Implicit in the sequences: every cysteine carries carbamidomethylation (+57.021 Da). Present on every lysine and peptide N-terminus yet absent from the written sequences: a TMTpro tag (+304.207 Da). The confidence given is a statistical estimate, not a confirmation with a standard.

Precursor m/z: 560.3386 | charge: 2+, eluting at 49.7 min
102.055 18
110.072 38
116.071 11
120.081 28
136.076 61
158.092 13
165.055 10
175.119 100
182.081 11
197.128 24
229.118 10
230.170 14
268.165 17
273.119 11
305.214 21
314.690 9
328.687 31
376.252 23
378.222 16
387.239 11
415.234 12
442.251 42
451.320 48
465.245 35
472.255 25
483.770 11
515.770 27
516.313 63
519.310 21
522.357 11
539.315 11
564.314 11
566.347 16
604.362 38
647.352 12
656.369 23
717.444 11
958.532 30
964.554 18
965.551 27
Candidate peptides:
- ALDLLDR - 80%
- AVELLDR - 10%
- AIDILDR - 5%
Fragment assignments, taking the likeliest candidate: 158.092 = y1-17; 175.119 = y1; 273.119 = y2-17; 305.214 = cleaved tag; 376.252 = b1; 516.313 = y4; 604.362 = b3; 717.444 = b4

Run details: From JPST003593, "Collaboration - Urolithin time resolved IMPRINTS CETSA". Sample organism: Homo sapiens. Conditions of this sample: strain: HEK293; material: cells; fraction: 8. For digestion, trypsin was used. Recorded with HCD fragmentation (instrument: Q Exactive).